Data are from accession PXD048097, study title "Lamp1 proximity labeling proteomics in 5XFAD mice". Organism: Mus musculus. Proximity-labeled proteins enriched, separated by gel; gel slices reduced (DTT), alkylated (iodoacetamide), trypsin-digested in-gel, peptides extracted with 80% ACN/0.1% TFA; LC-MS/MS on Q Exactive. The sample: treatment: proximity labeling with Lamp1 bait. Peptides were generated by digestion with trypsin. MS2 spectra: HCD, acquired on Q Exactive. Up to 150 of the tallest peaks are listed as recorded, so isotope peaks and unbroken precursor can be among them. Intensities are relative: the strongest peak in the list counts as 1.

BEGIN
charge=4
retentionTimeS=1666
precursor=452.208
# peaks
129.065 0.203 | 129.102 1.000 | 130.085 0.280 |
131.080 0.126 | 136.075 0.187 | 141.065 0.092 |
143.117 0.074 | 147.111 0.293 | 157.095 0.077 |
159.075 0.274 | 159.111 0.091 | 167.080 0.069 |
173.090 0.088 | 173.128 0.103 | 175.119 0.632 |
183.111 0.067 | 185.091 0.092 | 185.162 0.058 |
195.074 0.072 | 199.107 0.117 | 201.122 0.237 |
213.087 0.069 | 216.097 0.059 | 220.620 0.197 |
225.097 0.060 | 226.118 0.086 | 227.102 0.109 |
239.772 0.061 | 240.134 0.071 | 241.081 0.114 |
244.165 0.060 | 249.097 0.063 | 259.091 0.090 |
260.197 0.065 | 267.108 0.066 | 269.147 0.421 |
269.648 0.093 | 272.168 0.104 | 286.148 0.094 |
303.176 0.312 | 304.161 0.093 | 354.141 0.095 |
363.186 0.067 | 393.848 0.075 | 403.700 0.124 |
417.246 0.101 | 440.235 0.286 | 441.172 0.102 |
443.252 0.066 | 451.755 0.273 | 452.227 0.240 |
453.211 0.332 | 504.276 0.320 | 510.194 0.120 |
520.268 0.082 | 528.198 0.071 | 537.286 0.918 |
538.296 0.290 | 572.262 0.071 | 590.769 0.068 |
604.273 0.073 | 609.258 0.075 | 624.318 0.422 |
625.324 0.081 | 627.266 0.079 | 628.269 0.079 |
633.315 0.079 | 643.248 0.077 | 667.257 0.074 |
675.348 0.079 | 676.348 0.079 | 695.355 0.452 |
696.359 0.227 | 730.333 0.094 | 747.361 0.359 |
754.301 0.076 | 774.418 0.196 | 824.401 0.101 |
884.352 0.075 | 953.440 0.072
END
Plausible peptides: {"VSEHSSPEEEASPHQR": 0.99}
PTMs: none
Theoretical neutral mass: 1804.7976 Da
Bond coverage: 9 of 15
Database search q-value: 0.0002
From protein: Protein phosphatase 1 regulatory subunit 1B (Ppp1r1b, Q60829)
Residues: 41-56
Neutral mass: 1804.803 Da
Residues the ladder does not order: V1-S6, P7-E8
Peak identities: 537.286 y4 | 175.119 y1 | 695.355 y6 | 624.318 y5 | 269.147 y4(2+) | 303.176 y2 | 440.235 y3 | 696.359 y6 isotope | 220.620 y3(2+) | 403.700 y7-H2O(2+) | 441.172 int SEHS | 824.401 y7 | 354.141 int SEH | 286.148 y2-NH3 | 269.648 y4(2+) isotope | 159.111 a2 | 625.324 y5 isotope | 627.266 b6 | 609.258 b6-H2O | 393.848 y10(3+) | 953.440 y8